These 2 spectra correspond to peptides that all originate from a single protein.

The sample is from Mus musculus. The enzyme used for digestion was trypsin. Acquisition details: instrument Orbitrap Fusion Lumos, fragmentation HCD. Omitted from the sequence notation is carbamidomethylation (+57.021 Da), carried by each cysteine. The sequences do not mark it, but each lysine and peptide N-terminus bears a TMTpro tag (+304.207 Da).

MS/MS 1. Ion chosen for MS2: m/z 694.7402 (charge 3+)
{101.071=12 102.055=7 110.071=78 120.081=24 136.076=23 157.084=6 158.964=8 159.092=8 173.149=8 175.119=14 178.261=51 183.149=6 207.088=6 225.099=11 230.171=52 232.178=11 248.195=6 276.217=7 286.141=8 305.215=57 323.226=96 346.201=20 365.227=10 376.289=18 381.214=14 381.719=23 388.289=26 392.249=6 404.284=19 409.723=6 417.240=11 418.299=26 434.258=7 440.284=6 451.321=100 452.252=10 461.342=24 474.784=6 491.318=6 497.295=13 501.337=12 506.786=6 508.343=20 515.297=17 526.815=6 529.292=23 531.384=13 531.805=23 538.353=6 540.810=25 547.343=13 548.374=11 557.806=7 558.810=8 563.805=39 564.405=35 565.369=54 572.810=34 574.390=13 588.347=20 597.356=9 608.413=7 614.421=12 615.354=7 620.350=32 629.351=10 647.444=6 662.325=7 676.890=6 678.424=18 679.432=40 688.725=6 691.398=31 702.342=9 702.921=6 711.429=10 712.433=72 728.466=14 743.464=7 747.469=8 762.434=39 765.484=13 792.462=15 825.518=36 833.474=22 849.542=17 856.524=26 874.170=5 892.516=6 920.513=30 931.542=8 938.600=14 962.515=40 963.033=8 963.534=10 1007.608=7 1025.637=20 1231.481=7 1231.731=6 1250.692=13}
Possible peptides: {"M[+15.9949]LLNQHSLLFGGK": 0.99}
Interpreted peaks: 451.321 y1 | 508.343 y2 | 565.369 y3 | 712.433 y4 | 825.518 y5 | 938.600 y6 | 1025.637 y7 | 452.252 b1 | 678.424 b3 | 792.462 b4 | 920.513 b5 | 529.292 b6++ | 572.810 b7++ | 629.351 b8++ | 491.318 y2-NH3 | 501.337 b2-CH4SO | 614.421 b3-CH4SO | 728.466 b4-CH4SO | 856.524 b5-CH4SO | 563.805 b7-H2O++ | 620.350 b8-H2O++ | 676.890 b9-H2O++ | 101.071 imm. Q | 110.071 imm. H | 120.081 imm. F | 305.215 intact tag

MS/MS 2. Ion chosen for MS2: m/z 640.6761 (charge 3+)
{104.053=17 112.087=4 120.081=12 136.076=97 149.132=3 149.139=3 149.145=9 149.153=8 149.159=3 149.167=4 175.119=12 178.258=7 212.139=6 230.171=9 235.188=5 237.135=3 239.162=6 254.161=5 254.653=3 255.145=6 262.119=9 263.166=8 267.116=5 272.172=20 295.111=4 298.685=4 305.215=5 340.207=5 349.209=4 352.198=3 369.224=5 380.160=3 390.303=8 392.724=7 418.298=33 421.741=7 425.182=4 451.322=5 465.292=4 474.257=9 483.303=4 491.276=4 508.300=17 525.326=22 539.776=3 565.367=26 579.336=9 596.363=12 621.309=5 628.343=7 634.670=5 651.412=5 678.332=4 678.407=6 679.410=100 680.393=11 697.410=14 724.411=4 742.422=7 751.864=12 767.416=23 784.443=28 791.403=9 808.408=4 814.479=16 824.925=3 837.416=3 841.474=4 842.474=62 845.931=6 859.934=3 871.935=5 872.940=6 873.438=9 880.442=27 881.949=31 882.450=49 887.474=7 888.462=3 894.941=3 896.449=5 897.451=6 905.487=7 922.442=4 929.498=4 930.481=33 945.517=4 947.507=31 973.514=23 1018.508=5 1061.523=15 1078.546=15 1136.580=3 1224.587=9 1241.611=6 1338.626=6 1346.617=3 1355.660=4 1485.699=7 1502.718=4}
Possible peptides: {"LFNYMYSTAPRPR": 0.99}
Interpreted peaks: 175.119 y1 | 272.172 y2 | 525.326 y4 | 263.166 y4++ | 596.363 y5 | 298.685 y5++ | 697.410 y6 | 349.209 y6++ | 784.443 y7 | 392.724 y7++ | 947.507 y8 | 474.257 y8++ | 1078.546 y9 | 539.776 y9++ | 1241.611 y10 | 621.309 y10++ | 1355.660 y11 | 678.332 y11++ | 1502.718 y12 | 751.864 y12++ | 418.298 b1 | 565.367 b2 | 679.410 b3 | 842.474 b4 | 973.514 b5 | 1136.580 b6 | 824.925 b11++ | 254.161 y2-H2O | 255.145 y2-NH3 | 508.300 y4-NH3 | 254.653 y4-NH3++ | 579.336 y5-NH3 | 340.207 y6-H2O++ | 767.416 y7-NH3 | 929.498 y8-H2O | 930.481 y8-NH3 | 1061.523 y9-NH3 | 1224.587 y10-NH3 | 1338.626 y11-NH3 | 1485.699 y12-NH3 | 390.303 a1 | 651.412 a3 | 814.479 a4 | 945.517 a5 | 634.670 parent-H2O+++ | 262.119 int(FN) | 267.116 int(YM-CO) | 295.111 int(YM) | 425.182 int(FNY) | 104.053 imm. M | 112.087 imm. R-NH3 | 120.081 imm. F | 136.076 imm. Y | 305.215 intact tag

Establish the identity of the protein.
[Pyruvate dehydrogenase (acetyl-transferring)] kinase isozyme 1, mitochondrial (Pdk1, Q8BFP9).

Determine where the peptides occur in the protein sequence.
MLLNQHSLLFGGK (193-205), LFNYMYSTAPRPR (329-341).

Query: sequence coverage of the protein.
26 of 434 residues, which is 6%.